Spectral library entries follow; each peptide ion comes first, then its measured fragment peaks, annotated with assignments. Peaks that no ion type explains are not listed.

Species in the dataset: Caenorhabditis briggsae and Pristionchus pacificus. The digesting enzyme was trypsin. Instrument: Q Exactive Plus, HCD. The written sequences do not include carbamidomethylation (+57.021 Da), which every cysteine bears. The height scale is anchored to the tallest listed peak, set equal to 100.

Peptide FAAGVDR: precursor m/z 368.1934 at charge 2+
72.082	9 (imm(V))
88.040	1 (imm(D))
101.071	1 (int. AG-CO)
112.088	1 (imm(R-NH3))
115.087	1 (int. AA-CO)
120.081	100 (imm(F))
129.066	1 (int. AG)
143.082	2 (int. AA)
158.093	1 (y1-NH3)
175.119	14 (y1)
191.118	44 (a2)
219.113	28 (b2)
259.140	1 (y5 2+)
273.122	4 (y2-NH3)
290.148	3 (b3)
389.216	2 (y3)
446.236	14 (b5)
517.273	49 (y5)
588.310	19 (y6)
Probability: 99%

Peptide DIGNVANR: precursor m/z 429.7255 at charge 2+
72.082	4 (imm(V))
86.097	19 (imm(L/I))
88.040	8 (a1)
172.072	2 (int. GN)
175.119	4 (y1)
201.124	100 (a2)
229.118	15 (b2)
286.139	2 (b3)
289.161	3 (y2)
343.172	1 (y3-NH3)
360.199	16 (y3)
400.183	2 (b4)
420.721	2 (precursor-H2O 2+)
459.266	6 (y4)
499.253	1 (b5)
573.310	5 (y5)
613.302	4 (y6-NH3)
630.332	60 (y6)
Probability: 99%

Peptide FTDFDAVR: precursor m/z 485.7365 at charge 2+
72.082	20 (imm(V))
74.061	4 (imm(T))
112.087	1 (imm(R-NH3))
120.081	100 (imm(F))
143.118	2 (int. AV-CO)
171.113	1 (int. AV)
175.119	12 (y1)
189.087	1 (int. TD-CO)
217.082	3 (int. TD)
221.128	35 (a2)
231.114	5 (b2-H2O)
249.123	13 (b2)
274.187	2 (y2)
345.225	10 (y3)
346.139	4 (b3-H2O)
364.151	2 (b3)
378.131	1 (int. DFD)
460.252	7 (y4)
476.727	2 (precursor-H2O 2+)
607.320	16 (y5)
722.347	45 (y6)
805.385	3 (y7-H2O)
823.395	22 (y7)
Probability: 99%

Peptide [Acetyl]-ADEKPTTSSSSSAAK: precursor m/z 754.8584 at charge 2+
114.056	4 (b1)
129.102	89 (y1-H2O)
130.086	5 (y1-NH3)
147.113	8 (y1)
218.150	6 (y2)
229.082	18 (b2)
240.135	16 (int. EK-H2O)
245.077	20 (int. DE)
258.145	4 (int. EK)
358.126	12 (b3)
468.210	4 (b4-H2O)
486.216	4 (b4)
512.251	4 (y11 2+)
576.300	9 (y12 2+)
583.280	5 (b5)
631.812	4 (y13-H2O 2+)
640.822	16 (y13 2+)
724.344	6 (y8)
825.400	5 (y9)
926.439	10 (y10)
1005.489	4 (y11-H2O)
1023.495	100 (y11)
Probability: 99%

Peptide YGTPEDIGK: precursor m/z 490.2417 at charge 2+
70.066	14 (imm(P))
74.061	26 (imm(T))
84.045	32 (imm(E-H2O))
84.081	15 (imm(K-NH3))
86.097	45 (imm(L/I))
88.040	4 (imm(D))
102.055	6 (imm(E))
129.103	22 (y1-H2O)
130.087	9 (y1-NH3)
136.076	100 (imm(Y))
147.113	17 (y1)
159.077	9 (int. GT)
171.113	4 (int. IG)
181.097	8 (int. TP-H2O)
186.124	5 (y2-H2O)
187.108	10 (y2-NH3)
193.098	9 (a2)
199.108	4 (int. TP)
204.135	17 (y2)
221.092	57 (b2)
317.219	17 (y3)
322.140	16 (b3)
329.674	41 (y6 2+)
342.130	11 (int. PED)
371.193	38 (y7-H2O 2+)
380.197	14 (y7 2+)
399.704	27 (y8-H2O 2+)
432.245	8 (y4)
455.216	7 (int. PEDI)
481.235	22 (precursor-H2O 2+)
561.288	7 (y5)
658.341	79 (y6)
759.391	10 (y7)
798.405	10 (y8-H2O)
816.412	20 (y8)
Probability: 99%